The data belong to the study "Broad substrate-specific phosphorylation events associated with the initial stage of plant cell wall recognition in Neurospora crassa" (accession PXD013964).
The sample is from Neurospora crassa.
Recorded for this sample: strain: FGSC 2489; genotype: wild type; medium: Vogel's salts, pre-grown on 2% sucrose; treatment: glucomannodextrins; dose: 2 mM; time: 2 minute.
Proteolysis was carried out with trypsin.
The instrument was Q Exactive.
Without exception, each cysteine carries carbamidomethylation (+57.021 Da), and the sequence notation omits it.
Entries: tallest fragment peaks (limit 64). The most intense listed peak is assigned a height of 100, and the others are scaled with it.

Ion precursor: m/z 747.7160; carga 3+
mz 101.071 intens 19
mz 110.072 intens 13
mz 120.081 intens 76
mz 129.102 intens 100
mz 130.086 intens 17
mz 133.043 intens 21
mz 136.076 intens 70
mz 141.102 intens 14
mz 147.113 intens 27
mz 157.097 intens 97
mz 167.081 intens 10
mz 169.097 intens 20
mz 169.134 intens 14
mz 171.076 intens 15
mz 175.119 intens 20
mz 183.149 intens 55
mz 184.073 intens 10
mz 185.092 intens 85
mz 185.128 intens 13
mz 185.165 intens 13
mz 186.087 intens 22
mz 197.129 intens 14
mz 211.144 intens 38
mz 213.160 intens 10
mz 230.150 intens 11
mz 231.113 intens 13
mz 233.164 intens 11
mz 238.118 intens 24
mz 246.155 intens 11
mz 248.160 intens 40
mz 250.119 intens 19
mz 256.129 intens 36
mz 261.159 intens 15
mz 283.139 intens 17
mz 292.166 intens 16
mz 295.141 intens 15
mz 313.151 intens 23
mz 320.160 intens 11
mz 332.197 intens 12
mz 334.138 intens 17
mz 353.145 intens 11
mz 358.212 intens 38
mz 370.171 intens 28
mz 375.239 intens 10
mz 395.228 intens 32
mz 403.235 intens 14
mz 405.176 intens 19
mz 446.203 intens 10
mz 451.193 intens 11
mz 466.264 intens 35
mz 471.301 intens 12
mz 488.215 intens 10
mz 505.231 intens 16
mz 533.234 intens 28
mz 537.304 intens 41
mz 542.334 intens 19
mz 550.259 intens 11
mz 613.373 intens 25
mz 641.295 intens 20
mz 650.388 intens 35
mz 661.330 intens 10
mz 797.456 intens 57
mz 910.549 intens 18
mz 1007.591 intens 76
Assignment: SPANYKPSQCTPLFLAAFTK, 99%
Error: -1.7 ppm
Explained intensity: 83%
Source protein: Methylthioribulose-1-phosphate dehydratase (mde-1, Q7SF46)
Organism: Neurospora crassa
Measured neutral mass: 2240.126 Da
Order not fixed by the main ion series: S1-P2, P7-T11
Matched peaks: [(101.071, "Imm-Q"), (120.081, "Imm-F"), (129.102, "y(1)-H2O"), (130.086, "y(1)-NH3"), (133.043, "Imm-C(cam)"), (136.076, "Imm-Y"), (141.102, "int PA-CO"), (147.113, "y(1)"), (157.097, "a(2)"), (167.081, "b(2)-H2O"), (169.097, "int PA"), (183.149, "int PL-CO"), (185.092, "b(2)"), (185.128, "int LA"), (186.087, "int AN"), (211.144, "int PL"), (230.150, "y(2)-H2O"), (233.164, "int LF-CO"), (238.118, "b(3)-H2O"), (248.160, "y(2)"), (256.129, "b(3)"), (261.159, "int LF"), (283.139, "int PAN"), (292.166, "int YK"), (295.141, "int PSQ-H2O"), (313.151, "int PSQ"), (320.160, "int AFT"), (332.197, "int FLA"), (353.145, "b(4)-NH3"), (358.212, "int PLF"), (370.171, "b(4)"), (395.228, "y(3)"), (403.235, "int FLAA"), (446.203, "int PANY"), (466.264, "y(4)"), (533.234, "b(5)"), (537.304, "y(5)"), (542.334, "int PLFLA"), (613.373, "int PLFLAA"), (650.388, "y(6)"), (661.330, "b(6)"), (797.456, "y(7)"), (910.549, "y(8)"), (1007.591, "y(9)")]